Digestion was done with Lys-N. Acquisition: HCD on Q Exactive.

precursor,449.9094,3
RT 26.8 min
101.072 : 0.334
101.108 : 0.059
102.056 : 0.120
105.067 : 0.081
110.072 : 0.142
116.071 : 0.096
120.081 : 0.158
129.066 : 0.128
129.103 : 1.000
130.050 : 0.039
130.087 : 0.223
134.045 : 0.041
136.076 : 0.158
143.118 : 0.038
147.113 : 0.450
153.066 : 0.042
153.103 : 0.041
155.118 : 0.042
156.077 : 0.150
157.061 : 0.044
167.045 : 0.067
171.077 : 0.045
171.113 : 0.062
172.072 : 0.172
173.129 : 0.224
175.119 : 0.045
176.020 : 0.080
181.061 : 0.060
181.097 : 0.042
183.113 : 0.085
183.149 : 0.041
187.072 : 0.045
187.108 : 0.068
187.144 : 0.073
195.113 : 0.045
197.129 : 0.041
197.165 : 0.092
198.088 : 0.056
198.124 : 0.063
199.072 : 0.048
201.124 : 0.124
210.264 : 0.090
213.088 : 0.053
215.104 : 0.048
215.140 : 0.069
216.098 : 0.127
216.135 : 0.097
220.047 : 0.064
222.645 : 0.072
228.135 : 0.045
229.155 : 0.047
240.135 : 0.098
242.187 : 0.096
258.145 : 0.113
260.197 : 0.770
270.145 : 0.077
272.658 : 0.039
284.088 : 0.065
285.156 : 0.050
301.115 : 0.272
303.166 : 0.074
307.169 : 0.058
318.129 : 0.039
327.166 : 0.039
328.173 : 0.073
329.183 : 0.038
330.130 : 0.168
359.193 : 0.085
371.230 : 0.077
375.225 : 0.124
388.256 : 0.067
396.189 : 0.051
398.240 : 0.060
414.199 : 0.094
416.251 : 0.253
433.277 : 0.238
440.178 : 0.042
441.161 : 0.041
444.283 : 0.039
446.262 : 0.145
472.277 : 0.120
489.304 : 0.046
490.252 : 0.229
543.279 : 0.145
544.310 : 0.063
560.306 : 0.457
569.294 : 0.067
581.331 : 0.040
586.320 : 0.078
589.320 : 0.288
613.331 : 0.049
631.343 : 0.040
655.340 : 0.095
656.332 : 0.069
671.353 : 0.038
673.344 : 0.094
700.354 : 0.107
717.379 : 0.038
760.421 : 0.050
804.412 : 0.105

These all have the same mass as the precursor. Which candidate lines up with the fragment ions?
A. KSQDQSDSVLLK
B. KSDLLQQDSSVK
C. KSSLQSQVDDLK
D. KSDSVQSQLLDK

C

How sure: near certain
Matched peaks: immonium Q at 101.072, a1 at 101.108, y1-H2O at 129.103, y1-NH3 at 130.087, y1 at 147.113, b2-H2O at 198.124, b2 at 216.135, y2-H2O at 242.187, y2 at 260.197, b5^2+ at 272.658, b3-H2O at 285.156, b3 at 303.166, b6-H2O^2+ at 307.169, int(SLQ) at 329.183, int(VDD) at 330.130, y6^2+ at 359.193, y3 at 375.225, a4 at 388.256, b4-H2O at 398.240, b4 at 416.251, y4 at 490.252, b5 at 544.310, y5 at 589.320, b6-H2O at 613.331, b6 at 631.343, y6-NH3 at 700.354, y6 at 717.379, y7 at 804.412
Likely also present: KETINSLNGELK [z=3] - b2 at 258.145, y4 at 446.262, b4 at 472.277, y5 at 560.306, b5 at 586.320, y7 at 760.421